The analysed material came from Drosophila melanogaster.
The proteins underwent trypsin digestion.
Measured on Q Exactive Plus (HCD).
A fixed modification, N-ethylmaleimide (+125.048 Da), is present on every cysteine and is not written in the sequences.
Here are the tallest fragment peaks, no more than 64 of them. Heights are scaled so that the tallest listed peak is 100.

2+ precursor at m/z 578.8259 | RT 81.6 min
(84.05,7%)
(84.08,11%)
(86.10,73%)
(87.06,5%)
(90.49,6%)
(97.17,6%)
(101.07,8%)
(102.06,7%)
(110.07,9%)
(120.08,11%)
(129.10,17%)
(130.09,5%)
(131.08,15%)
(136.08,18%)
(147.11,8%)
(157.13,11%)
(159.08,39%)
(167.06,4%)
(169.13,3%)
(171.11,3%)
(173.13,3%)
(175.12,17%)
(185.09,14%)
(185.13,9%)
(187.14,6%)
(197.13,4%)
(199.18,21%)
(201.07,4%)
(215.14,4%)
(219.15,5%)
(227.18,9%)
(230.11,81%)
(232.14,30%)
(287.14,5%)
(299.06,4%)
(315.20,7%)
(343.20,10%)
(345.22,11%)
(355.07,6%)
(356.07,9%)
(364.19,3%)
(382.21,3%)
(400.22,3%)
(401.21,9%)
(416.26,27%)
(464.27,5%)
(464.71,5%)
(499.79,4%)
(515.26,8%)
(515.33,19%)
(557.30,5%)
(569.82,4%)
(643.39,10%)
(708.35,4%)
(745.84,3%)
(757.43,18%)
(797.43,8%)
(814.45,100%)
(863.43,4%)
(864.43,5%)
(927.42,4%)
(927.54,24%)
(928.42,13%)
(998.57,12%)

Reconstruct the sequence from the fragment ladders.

Precursor m/z 578.8259, charge 2+, neutral mass 1155.637 Da.

y ions read from the C-terminal end; the starting point is water plus a proton (19.018):
y1 175.12: +156.10 = R
y2 232.14: +57.02 = G
y3 345.22: +113.08 = L/I
y4 416.26: +71.04 = A
y5 515.33: +99.07 = V
y6 643.39: +128.06 = Q
y7 757.43: +114.04 = N
y8 814.45: +57.02 = G
y9 927.54: +113.09 = L/I
y10 998.57: +71.03 = A
Delta mass, final y ion to intact peptide (MH+): 158.07 = a gap that fits A + S, or G + T (order open)

The b series is read from the N-terminus and starts from a proton (1.007):
b2 159.08: +158.07 = a gap that fits A + S, or G + T (order open)
b3 230.11: +71.03 = A
b4 343.20: +113.09 = L/I
b5 400.22: +57.02 = G

Putting the steps together: [gap 158.07]ALGNQVALGR. This is not a full sequence. L is written for L/I.

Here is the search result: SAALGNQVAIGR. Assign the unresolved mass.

SA accounts for the 158.07 gap (calc. 158.069).
Calculated mass 1155.636 Da; observed 1155.637 Da.

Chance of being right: 99%
Matched peaks:
814.45 → y8
230.11 → b3
86.10 → imm L/I
159.08 → b2
232.14 → y2
416.26 → y4
927.54 → y9
515.33 → y5
757.43 → y7
175.12 → y1
131.08 → a2
998.57 → y10
345.22 → y3
157.13 → int(AL-28)
343.20 → b4
643.39 → y6
185.13 → int(AL)
101.07 → imm Q
797.43 → y8-17
84.05 → imm Q-17
315.20 → a4
464.27 → y9^2
87.06 → imm N
499.79 → y10^2
569.82 → precursor-18^2
171.11 → int(LG)
400.22 → b5
382.21 → b5-18